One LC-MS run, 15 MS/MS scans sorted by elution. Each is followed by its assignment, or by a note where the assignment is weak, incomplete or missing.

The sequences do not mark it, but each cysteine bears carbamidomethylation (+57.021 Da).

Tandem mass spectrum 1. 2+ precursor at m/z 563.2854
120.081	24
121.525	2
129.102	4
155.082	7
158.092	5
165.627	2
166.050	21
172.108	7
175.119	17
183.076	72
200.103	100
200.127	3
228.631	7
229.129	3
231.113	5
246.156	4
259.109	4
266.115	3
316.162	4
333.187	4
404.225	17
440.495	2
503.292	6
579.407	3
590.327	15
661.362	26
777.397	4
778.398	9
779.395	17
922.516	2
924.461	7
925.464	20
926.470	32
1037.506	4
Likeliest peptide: AQFDASVASAR with an M+3 precursor
Confidence: very high
Intensity explained: 66%; Precursor neutral mass: 1124.556 Da (M+3 peak); Order not fixed by the main ion series: A1-Q2, F3-D4
What each peak is:
120.08 imm. F
158.09 y1-NH3
172.11 a2
175.12 y1
183.08 b2-NH3
200.10 b2
229.13 y2-NH3
246.16 y2
316.16 y3-NH3
333.19 y3
404.23 y4
503.29 y5
590.33 y6
661.36 y7

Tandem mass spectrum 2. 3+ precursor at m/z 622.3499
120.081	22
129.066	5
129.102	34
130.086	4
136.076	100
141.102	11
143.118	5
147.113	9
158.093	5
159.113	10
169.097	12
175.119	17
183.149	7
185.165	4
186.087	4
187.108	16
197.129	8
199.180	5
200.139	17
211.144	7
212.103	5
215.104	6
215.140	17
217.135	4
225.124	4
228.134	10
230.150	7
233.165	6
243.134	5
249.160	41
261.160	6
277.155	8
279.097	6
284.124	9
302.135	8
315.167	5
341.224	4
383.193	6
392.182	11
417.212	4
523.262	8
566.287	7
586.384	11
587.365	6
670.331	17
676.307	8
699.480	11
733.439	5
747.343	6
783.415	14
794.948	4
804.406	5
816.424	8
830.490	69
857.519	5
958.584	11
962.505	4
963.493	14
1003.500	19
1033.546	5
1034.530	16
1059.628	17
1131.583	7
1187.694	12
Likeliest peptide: LYDVSVQTKPFGIQIR with an M+1 precursor
Confidence: very high
Intensity explained: 56%; Precursor neutral mass: 1864.028 Da (M+1 peak); Order not fixed by the main ion series: L1-Y2, V4-V6, F11-I15
What each peak is:
120.08 imm. F
136.08 imm. Y
158.09 y1-NH3
159.11 internal-VS-CO
169.10 internal-VS-H2O
175.12 y1
187.11 internal-VS
200.14 internal-VQ-CO
215.10 internal-DV
228.13 internal-VQ
230.15 internal-TK
249.16 a2
277.16 b2
279.10 internal-YD
284.12 internal-DVS-H2O
302.14 internal-DVS
315.17 internal-SVQ
392.18 b3
733.44 y6
830.49 y7
958.58 y8
1059.63 y9
1187.69 y10

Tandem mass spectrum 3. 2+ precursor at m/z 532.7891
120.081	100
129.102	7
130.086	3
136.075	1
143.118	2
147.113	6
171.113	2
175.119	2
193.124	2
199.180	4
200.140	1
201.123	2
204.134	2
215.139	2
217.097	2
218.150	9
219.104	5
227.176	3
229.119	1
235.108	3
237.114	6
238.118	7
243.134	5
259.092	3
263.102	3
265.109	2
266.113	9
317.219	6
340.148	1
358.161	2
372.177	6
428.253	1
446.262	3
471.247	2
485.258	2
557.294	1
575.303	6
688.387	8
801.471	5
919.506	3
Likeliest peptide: FDILEEVAK with an M+1 precursor
Confidence: very high
Intensity explained: 83%; Precursor neutral mass: 1063.564 Da (M+1 peak); Order not fixed by the main ion series: F1-D2
What each peak is:
120.08 imm. F
129.10 y1-H2O
130.09 y1-NH3
143.12 internal-VA-CO
147.11 y1
171.11 internal-VA
199.18 internal-IL-CO
200.14 y2-H2O
201.12 y2-NH3
215.14 internal-LE-CO
218.15 y2
227.18 internal-IL
229.12 internal-DI
235.11 a2
243.13 internal-LE
259.09 internal-EE
263.10 b2
317.22 y3
340.15 internal-EEV-H2O
358.16 internal-EEV
372.18 internal-LEE
428.25 y4-H2O
446.26 y4
471.25 internal-DILE
485.26 internal-ILEE
557.29 y5-H2O
575.30 y5
688.39 y6
801.47 y7

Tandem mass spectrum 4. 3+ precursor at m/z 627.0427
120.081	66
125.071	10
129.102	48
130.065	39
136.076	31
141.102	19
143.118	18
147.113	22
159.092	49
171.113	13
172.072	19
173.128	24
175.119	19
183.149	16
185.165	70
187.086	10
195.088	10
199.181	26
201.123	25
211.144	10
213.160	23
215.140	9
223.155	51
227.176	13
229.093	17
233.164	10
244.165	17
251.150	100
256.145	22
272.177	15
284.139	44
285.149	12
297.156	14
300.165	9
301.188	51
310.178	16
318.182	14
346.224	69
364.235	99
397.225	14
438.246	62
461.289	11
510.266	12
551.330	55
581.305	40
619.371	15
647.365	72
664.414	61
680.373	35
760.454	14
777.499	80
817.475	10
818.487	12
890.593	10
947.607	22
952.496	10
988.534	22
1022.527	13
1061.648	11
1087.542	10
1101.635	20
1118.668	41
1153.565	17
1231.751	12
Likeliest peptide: HLIPWIGNGLLILHGPK with an M+1 precursor
Confidence: very high
Intensity explained: 66%; Precursor neutral mass: 1878.106 Da (M+1 peak); Order not fixed by the main ion series: H1-L2
What each peak is:
129.10 y1-H2O
143.12 internal-IG-CO
147.11 y1
159.09 imm. W
171.11 internal-IG
172.07 internal-GN
183.15 internal-IP-CO
195.09 internal-HG
199.18 internal-LI-CO
211.14 internal-IP
223.16 a2
227.18 internal-LI
229.09 internal-GNG
244.17 y2
251.15 b2
256.15 internal-PW-CO
284.14 internal-PW
301.19 y3
346.22 b3-H2O
364.24 b3
397.23 internal-IPW
438.25 y4
461.29 b4
551.33 y5
619.37 a5
647.37 b5
664.41 y6
760.45 b6
777.50 y7
817.48 b7
947.61 y9
988.53 b9
1061.65 y10
1118.67 y11
1231.75 y12

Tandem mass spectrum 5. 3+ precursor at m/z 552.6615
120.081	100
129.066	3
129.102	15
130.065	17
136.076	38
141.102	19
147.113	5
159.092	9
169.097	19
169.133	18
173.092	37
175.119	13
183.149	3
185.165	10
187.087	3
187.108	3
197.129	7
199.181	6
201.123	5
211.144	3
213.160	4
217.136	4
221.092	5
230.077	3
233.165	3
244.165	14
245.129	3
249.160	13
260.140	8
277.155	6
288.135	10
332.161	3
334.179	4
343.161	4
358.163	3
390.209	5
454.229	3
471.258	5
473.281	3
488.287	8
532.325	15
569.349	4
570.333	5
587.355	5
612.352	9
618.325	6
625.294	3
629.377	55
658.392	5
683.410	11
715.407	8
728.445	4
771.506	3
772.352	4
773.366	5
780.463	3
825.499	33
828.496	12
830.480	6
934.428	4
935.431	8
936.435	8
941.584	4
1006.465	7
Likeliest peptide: VIKDNLFPVPPLFR with an M+1 precursor
Confidence: very high
Intensity explained: 48%; Precursor neutral mass: 1654.963 Da (M+1 peak); Order not fixed by the main ion series: V1-I2, K3-L6, P11-F13
What each peak is:
120.08 imm. F
169.13 internal-PV-CO
175.12 y1
183.15 internal-PL-CO
185.17 a2
197.13 internal-PV
211.14 internal-PL
213.16 b2
217.14 internal-FP-CO
230.08 internal-DN
245.13 internal-FP
277.16 b5-NH3++
343.16 internal-DNL
471.26 internal-IKDN
532.33 y4
612.35 y5-NH3
629.38 y5
658.39 b12-H2O++
683.41 b6
728.45 y6
825.50 y7
830.48 b7

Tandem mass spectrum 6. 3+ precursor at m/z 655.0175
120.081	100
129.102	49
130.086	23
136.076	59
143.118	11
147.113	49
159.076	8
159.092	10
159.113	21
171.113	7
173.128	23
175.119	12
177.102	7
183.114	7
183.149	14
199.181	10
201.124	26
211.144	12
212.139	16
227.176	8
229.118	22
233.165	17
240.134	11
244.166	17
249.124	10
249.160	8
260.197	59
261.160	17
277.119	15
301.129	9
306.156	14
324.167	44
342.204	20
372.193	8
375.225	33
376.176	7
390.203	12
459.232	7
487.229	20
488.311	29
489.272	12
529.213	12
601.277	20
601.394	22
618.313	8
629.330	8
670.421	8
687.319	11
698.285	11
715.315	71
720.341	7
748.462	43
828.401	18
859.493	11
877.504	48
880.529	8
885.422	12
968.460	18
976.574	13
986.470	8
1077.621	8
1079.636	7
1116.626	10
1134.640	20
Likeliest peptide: SVHYNNIGTVEFLLDLK with an M+1 precursor
Confidence: very high
Intensity explained: 87%; Precursor neutral mass: 1962.031 Da (M+1 peak); Order not fixed by the main ion series: S1-H3
What each peak is:
120.08 imm. F
129.10 y1-H2O
130.09 y1-NH3
136.08 imm. Y
143.12 internal-IG-CO
147.11 y1
159.08 internal-GT
159.11 a2
171.11 internal-IG
173.13 internal-TV-CO
183.11 internal-TV-H2O
199.18 internal-LL-CO
201.12 internal-TV
227.18 internal-LL
229.12 internal-VE
233.17 internal-FL-CO
249.12 internal-EF-CO
260.20 y2
261.16 internal-FL
277.12 internal-EF
301.13 internal-HY
306.16 b3-H2O
324.17 b3
342.20 internal-LLD
372.19 internal-EFL-H2O
375.23 y3
390.20 internal-EFL
459.23 a4
487.23 b4
488.31 y4
489.27 internal-VEFL
529.21 internal-HYNN
601.28 b5
601.39 y5
687.32 a6
698.29 b6-NH3
715.32 b6
748.46 y6
828.40 b7
859.49 y7-H2O
877.50 y7
885.42 b8
968.46 b9-H2O
976.57 y8
986.47 b9
1077.62 y9
1116.63 y10-H2O
1134.64 y10

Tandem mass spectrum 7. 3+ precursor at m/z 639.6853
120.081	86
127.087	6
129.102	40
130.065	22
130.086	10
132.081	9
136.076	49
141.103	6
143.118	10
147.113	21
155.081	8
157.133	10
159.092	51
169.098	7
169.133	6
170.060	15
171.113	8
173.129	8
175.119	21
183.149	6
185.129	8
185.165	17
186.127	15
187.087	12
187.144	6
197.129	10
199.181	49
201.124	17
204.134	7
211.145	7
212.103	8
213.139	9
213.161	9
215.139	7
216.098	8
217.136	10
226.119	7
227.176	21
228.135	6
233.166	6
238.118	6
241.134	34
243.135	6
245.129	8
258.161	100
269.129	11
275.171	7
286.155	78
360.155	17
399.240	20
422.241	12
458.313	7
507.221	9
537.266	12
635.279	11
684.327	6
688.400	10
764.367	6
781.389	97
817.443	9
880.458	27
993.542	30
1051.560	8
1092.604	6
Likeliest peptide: LISQIEEATLETEGLLR with an M+2 precursor
Confidence: moderate
Precursor neutral mass: 1916.034 Da (M+2 peak)
What each peak is:
175.12 y1
199.18 a2
227.18 b2
458.31 y4
688.40 y6
817.44 y7

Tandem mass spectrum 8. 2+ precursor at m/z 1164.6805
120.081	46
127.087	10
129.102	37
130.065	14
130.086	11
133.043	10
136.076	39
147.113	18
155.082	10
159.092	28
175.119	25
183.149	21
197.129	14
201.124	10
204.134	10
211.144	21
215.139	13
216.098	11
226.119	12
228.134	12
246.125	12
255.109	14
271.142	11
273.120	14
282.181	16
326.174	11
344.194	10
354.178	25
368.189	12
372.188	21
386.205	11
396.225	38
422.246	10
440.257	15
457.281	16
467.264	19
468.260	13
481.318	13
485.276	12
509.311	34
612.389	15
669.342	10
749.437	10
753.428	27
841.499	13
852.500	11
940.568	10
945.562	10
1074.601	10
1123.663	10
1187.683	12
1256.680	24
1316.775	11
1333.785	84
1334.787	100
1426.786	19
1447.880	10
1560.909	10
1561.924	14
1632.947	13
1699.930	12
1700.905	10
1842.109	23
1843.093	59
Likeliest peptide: VGNTLPLANIPLGTLVHNIELK with an M+2 precursor
Confidence: moderate
Alternative assignments: VGNTLPLAN(deam)IPLGTLVHNIELK with an M+1 precursor [very low]
A deamidated peptide is hard to tell from a heavier isotope of the unmodified one.
Precursor neutral mass: 2327.346 Da (M+2 peak)
What each peak is (best match):
129.10 a2
130.09 y1-NH3
147.11 y1
255.11 internal-GNT-H2O
271.14 b3
273.12 internal-GNT
282.18 internal-PLA
344.19 a4
354.18 b4-H2O
372.19 b4
386.21 internal-GNTL
396.23 internal-PLAN
457.28 a5
467.26 b5-H2O
485.28 b5
509.31 internal-PLANI
749.44 b8-NH3
753.43 y6
852.50 y7
1123.66 y10
1316.78 y12-NH3
1333.79 y12
1334.79 y12 isotope
1560.91 y14
1561.92 y14 isotope
1842.11 y17

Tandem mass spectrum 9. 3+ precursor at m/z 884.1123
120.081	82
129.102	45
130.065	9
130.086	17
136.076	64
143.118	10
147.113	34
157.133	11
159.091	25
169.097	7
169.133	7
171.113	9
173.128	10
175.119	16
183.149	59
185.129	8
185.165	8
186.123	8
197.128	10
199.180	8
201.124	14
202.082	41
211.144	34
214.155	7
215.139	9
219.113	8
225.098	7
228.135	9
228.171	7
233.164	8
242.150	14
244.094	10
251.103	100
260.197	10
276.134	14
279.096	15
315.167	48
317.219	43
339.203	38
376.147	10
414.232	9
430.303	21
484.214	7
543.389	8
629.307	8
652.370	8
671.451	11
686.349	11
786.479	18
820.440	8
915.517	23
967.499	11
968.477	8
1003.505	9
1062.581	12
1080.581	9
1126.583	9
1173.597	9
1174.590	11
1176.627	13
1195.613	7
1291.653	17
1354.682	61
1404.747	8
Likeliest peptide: DYPLQIGSHSFIDNFEDQLIGLK with an M+1 precursor
Confidence: very high
Intensity explained: 61%; Precursor neutral mass: 2649.315 Da (M+1 peak); Order not fixed by the main ion series: D1-Y2, L4-F11
What each peak is:
120.08 imm. F
129.10 y1-H2O
130.09 y1-NH3
136.08 imm. Y
143.12 internal-IG-CO
147.11 y1
171.11 internal-IG
183.15 internal-PL-CO
211.14 internal-PL
214.16 internal-LQ-CO
225.10 internal-SH
242.15 internal-LQ
244.09 internal-DQ
251.10 a2
260.20 y2
279.10 b2
317.22 y3
339.20 internal-PLQ
376.15 b3
430.30 y4
543.39 y5
671.45 y6
786.48 y7
915.52 y8
1062.58 y9
1176.63 y10
1291.65 y11
1404.75 y12

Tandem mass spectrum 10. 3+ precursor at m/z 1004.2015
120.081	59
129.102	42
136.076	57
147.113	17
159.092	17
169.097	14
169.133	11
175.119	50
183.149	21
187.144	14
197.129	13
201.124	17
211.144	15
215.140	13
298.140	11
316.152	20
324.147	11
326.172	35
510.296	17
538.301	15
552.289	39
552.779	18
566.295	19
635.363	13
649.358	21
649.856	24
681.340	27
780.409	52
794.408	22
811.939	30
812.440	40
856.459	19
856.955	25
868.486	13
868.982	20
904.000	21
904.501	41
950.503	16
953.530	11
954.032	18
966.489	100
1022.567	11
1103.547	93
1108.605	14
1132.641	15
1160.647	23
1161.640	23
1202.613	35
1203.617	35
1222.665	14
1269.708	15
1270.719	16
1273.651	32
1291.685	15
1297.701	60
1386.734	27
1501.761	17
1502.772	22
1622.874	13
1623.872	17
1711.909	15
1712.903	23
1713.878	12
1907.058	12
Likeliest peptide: LSDLHLDRPIHPLDLAVHWVEFVMR with an M+2 precursor
Confidence: very high
Intensity explained: 81%; Precursor neutral mass: 3009.583 Da (M+2 peak); Order not fixed by the main ion series: L1-S2, L4-H5, L6-D7, P9-I10, P12-L13, F22-M24
What each peak is:
120.08 imm. F
159.09 imm. W
175.12 y1
183.15 internal-PI-CO
201.12 b2
211.14 internal-PI
298.14 b3-H2O
316.15 b3
324.15 internal-HW
326.17 internal-PLD
510.30 internal-PLDLA
538.30 a5
552.29 y4
566.30 b5
649.36 b11++
649.86 b11++ isotope
681.34 y5
780.41 y6
794.41 b7
811.94 b14++
812.44 b14++ isotope
856.46 y14++
856.96 y14++ isotope
868.49 b15++
868.98 b15++ isotope
904.00 b16++
904.50 b16++ isotope
950.50 b8
953.53 b17++
954.03 b17++ isotope
966.49 y7
1103.55 y8
1160.65 b10
1161.64 b10 isotope
1202.61 y9
1203.62 y9 isotope
1269.71 a11
1270.72 a11 isotope
1273.65 y10
1297.70 b11
1386.73 y11
1501.76 y12
1502.77 y12 isotope
1622.87 b14
1623.87 b14 isotope
1711.91 y14
1712.90 y14 isotope

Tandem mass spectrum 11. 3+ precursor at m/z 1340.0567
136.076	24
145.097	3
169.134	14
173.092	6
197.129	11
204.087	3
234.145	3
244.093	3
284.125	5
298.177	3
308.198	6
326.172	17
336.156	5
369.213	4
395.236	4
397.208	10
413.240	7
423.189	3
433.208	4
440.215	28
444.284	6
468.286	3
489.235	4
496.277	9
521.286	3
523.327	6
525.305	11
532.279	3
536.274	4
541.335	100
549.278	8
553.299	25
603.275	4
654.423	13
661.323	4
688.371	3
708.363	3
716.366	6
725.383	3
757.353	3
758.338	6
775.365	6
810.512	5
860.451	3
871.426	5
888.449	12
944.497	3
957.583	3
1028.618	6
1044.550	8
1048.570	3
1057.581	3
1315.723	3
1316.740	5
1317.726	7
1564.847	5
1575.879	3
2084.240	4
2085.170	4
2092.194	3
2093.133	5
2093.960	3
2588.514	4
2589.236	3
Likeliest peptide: TAYPVENIPDALVPSIGGHPN(deam)AIIFLTADAFGVLPPISK with an M+2 precursor
Confidence: moderate
Alternative assignments: TAYPVENIPDALVPSIGGHPNAIIFLTADAFGVLPPISK with an M+3 precursor [very low]
A deamidated peptide is hard to tell from a heavier isotope of the unmodified one.
Precursor neutral mass: 4017.148 Da (M+2 peak)
What each peak is (best match):
136.08 imm. Y
145.10 a2
169.13 internal-PV-CO
173.09 b2
197.13 internal-PV
234.15 y2
244.09 internal-EN
284.13 internal-PDA
298.18 internal-PSI
308.20 internal-LPP
326.17 internal-PVE
336.16 b3
397.21 internal-IPDA
413.24 internal-N(deam)AII
433.21 b4
440.22 internal-PVEN
444.28 y4
489.24 internal-YPVE
496.28 internal-PDALV
523.33 y5-H2O
532.28 b5
541.34 y5
549.28 internal-PSIGGH
553.30 internal-PVENI
654.42 y6
661.32 b6
757.35 b7-H2O
758.34 b7-NH3
775.37 b7
810.51 y8
860.45 a8
871.43 b8-NH3
888.45 b8
957.58 y9
1028.62 y10
1315.72 y13
1564.85 y31++
1575.88 y15
2085.17 y20

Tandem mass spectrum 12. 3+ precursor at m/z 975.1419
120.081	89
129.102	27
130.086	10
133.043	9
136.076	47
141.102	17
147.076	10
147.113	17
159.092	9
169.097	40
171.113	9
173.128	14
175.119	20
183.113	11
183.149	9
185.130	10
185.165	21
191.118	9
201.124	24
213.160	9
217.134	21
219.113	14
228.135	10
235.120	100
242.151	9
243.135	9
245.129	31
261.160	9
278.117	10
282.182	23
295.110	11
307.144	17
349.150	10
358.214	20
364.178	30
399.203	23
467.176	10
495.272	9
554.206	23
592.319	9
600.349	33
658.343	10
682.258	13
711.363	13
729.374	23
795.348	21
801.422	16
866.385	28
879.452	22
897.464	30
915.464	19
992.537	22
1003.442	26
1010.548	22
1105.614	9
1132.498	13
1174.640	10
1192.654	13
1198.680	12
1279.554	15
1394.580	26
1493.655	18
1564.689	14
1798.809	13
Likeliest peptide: HPFLYAPAILSFAVDFEHALQSCCK with an M+2 precursor
Confidence: very high
Intensity explained: 80%; Precursor neutral mass: 2922.404 Da (M+2 peak); Order not fixed by the main ion series: H1-P2, F3-L4, P7-A8, S11-F12
What each peak is:
120.08 imm. F
129.10 y1-H2O
130.09 y1-NH3
133.04 imm. C(cam)
136.08 imm. Y
141.10 internal-AP-CO
147.11 y1
169.10 internal-AP
171.11 internal-AV
173.13 internal-LS-CO
183.11 internal-LS-H2O
185.13 internal-AI
191.12 internal-FA-CO
201.12 internal-LS
217.13 internal-PF-CO
219.11 internal-FA
235.12 b2
242.15 internal-LQ
245.13 internal-PF
261.16 internal-FL
282.18 internal-PAI
307.14 y2
358.21 internal-PFL
364.18 b3-H2O
467.18 y3
495.27 b4
554.21 y4
658.34 b5
682.26 y5
711.36 b6-H2O
729.37 b6
795.35 y6
866.39 y7
879.45 b8-H2O
897.46 b8
992.54 b9-H2O
1003.44 y8
1010.55 b9
1105.61 b10-H2O
1132.50 y9
1192.65 b11-H2O
1279.55 y10
1394.58 y11
1493.66 y12
1564.69 y13
1798.81 y15

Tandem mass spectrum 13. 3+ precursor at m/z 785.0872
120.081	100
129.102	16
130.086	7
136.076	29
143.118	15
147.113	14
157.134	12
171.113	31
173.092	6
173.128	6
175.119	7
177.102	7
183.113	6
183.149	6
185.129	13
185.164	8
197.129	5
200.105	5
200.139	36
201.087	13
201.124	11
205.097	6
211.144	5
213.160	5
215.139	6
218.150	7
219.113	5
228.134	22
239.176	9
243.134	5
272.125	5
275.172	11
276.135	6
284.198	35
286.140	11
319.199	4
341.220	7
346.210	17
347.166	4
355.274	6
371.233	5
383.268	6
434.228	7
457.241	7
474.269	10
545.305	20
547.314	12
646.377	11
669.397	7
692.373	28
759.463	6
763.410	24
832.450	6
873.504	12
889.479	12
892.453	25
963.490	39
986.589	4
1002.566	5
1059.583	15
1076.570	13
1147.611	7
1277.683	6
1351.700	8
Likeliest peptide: NILGLEYFSAEEINLVLDTAK with an M+1 precursor
Confidence: very high
Intensity explained: 42%; Precursor neutral mass: 2352.240 Da (M+1 peak); Order not fixed by the main ion series: N1-I2, G4-E12
What each peak is:
120.08 imm. F
129.10 y1-H2O
130.09 y1-NH3
136.08 imm. Y
147.11 y1
200.14 a2
201.12 y2-NH3
218.15 y2
228.13 b2
284.20 internal-ILG
319.20 y3
341.22 b3
371.23 y7-H2O++
434.23 y4
547.31 y5
646.38 y6
759.46 y7
873.50 y8
986.59 y9

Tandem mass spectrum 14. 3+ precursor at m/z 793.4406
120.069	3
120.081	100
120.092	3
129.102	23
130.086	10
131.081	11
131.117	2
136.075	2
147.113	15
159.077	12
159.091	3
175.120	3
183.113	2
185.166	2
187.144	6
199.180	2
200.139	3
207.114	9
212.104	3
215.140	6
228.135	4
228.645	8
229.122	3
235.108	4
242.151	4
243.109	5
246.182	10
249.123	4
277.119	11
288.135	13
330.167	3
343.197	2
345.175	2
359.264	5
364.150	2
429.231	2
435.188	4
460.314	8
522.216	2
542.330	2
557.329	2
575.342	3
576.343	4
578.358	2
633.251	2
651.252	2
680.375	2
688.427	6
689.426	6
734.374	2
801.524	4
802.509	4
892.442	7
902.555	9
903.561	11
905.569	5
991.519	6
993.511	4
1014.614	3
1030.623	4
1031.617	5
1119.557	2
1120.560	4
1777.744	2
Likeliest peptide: ASFESEKLVQNLQTLLDTLVK with an M+2 precursor
Confidence: very high
Intensity explained: 85%; Precursor neutral mass: 2377.300 Da (M+2 peak); Order not fixed by the main ion series: A1-S2, F3-E4, K7-L8, N11-L12
What each peak is:
120.08 imm. F
129.10 y1-H2O
130.09 y1-NH3
131.08 a2
147.11 y1
159.08 b2
187.14 internal-TL-CO
200.14 internal-VQ-CO
207.11 internal-SF-CO
215.14 internal-TL
228.14 internal-VQ
235.11 internal-SF
242.15 internal-LQ
243.11 internal-QN
246.18 y2
249.12 internal-FE-CO
277.12 internal-FE
288.14 b3-H2O
330.17 internal-LDT
343.20 internal-LQT
345.18 internal-SEK
359.26 y3
364.15 internal-SFE
435.19 b4
460.31 y4
522.22 b5
557.33 y5-H2O
575.34 y5
576.34 y5 isotope
633.25 b6-H2O
651.25 b6
688.43 y6
689.43 y6 isotope
801.52 y7
892.44 b8
902.56 y8
903.56 y8 isotope
991.52 b9
1030.62 y9
1031.62 y9 isotope
1119.56 b10
1120.56 b10 isotope

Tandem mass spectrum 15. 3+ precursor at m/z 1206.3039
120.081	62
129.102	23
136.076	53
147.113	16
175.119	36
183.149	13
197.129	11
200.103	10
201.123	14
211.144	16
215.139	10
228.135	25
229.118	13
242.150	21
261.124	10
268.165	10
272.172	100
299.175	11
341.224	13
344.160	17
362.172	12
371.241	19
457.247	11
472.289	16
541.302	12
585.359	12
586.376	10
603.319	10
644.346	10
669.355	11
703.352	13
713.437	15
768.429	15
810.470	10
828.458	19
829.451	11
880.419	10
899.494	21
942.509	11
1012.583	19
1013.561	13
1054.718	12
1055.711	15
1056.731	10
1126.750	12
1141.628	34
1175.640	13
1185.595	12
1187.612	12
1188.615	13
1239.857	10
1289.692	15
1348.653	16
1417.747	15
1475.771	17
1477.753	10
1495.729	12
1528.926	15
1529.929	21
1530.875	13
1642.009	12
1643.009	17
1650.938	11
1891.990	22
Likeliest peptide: LGASALMQGLADGYFVLP(ox)YTIQNYLADQITVPR with an M+2 precursor
Confidence: moderate
Alternative assignments: LGASALM(ox)QGLADGYFVLPYTIQNYLADQITVPR with an M+2 precursor [very low]
These differ only in where the modification sits.
Precursor neutral mass: 3615.890 Da (M+2 peak)
What each peak is (best match):
120.08 imm. F
136.08 imm. Y
175.12 y1
197.13 internal-VP
201.12 internal-TV
215.14 internal-TI
228.14 y4-NH3++
242.15 b3
272.17 y2
371.24 y3
472.29 y4
644.35 b7
713.44 y6
828.46 y7
899.49 y8
942.51 b10
1012.58 y9
1175.64 y10
1185.60 b13
1289.69 y11
1348.65 b14
1417.75 y12
1477.75 y26-NH3++
1495.73 b15

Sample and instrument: The protease here was trypsin. The peptide ions were fragmented by HCD; the mass spectrometer was Q Exactive HF.